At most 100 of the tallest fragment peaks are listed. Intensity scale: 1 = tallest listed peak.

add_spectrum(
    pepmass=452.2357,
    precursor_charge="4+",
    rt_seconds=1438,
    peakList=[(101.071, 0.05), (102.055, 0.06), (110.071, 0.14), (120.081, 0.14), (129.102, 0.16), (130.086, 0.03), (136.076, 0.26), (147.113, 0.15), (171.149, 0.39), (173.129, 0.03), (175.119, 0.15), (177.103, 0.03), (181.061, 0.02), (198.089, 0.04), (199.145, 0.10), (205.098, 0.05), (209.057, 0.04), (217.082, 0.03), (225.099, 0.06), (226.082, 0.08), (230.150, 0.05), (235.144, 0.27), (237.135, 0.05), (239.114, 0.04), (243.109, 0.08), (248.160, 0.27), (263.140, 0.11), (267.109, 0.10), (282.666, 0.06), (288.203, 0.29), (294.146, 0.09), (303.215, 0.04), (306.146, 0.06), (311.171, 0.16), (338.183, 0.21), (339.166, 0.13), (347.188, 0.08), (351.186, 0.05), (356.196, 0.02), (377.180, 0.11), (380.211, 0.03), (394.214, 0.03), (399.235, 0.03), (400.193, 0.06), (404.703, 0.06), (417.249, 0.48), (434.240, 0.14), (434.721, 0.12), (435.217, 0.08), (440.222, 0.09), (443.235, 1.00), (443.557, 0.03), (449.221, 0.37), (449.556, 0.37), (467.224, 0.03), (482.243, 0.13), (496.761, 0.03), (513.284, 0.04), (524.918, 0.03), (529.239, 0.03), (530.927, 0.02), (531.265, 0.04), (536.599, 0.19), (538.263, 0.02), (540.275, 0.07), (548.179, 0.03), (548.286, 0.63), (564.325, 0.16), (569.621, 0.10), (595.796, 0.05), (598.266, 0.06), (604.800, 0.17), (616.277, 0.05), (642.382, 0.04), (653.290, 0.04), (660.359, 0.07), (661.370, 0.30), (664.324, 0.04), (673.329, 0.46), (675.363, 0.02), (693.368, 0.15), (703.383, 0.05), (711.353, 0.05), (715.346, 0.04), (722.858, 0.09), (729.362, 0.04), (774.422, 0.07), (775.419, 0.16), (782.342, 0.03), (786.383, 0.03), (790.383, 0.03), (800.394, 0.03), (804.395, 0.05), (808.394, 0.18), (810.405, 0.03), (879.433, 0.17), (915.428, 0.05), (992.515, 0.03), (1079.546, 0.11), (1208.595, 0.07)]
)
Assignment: VVYVHESIADEFNKR - secure
Molecular formula: C81H124N22O25
Matched intensity: 48%
Backbone bonds with an ion: 13 of 14
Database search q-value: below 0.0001
Source protein: Glyceraldehyde-3-phosphate dehydrogenase (NADP(+)) (Celly_2751, F0RAZ1)
Taxon: Cellulophaga lytica
Neutral mass: 1804.914 Da
Peak assignments: {"y1": 175.119, "y2": 303.215, "y4": 564.325, "y4(2+)": 282.666, "y5": 693.368, "y5(2+)": 347.188, "y6": 808.394, "y6(2+)": 404.703, "y7": 879.433, "y7(2+)": 440.222, "y8": 992.515, "y8(2+)": 496.761, "y9": 1079.546, "y9(2+)": 540.275, "y10": 1208.595, "y10(2+)": 604.800, "y11(2+)": 673.329, "y11(3+)": 449.221, "y12(2+)": 722.858, "y12(3+)": 482.243, "y13(2+)": 804.395, "y13(3+)": 536.599, "y14(3+)": 569.621, "b2": 199.145, "y5-H2O": 675.363, "y5-H2O(2+)": 338.183, "y6-H2O": 790.383, "y10-H2O(2+)": 595.796, "y11-H2O(2+)": 664.324, "a2": 171.149, "internal-ES": 217.082, "internal-VY-CO": 235.144, "internal-VH": 237.135, "internal-HE-CO": 239.114, "internal-VY": 263.140, "internal-HE": 267.109, "internal-HESI": 467.224, "internal-YVHE": 529.239, "imm. E": 102.055, "imm. H": 110.071, "imm. F": 120.081, "imm. Y": 136.076, "y11(3+)+i": 449.556}
Likely co-fragmented peptide: QNIMELR/2 at m/z 452.24, with b2 243.109, y2 288.203, y3 417.249, y4 548.286, b5 616.277, y5 661.370, b6 729.362, y6 775.419

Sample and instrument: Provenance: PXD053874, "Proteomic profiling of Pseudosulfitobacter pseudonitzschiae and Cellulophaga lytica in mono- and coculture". The study's record names Cellulophaga lytica and Pseudosulfitobacter pseudonitzschiae. Sample conditions: material: cells from agar colonies; medium: RMAR agar (1.2% agar). Digestion of the proteins employed trypsin. Acquired on Orbitrap Exploris 480 with HCD.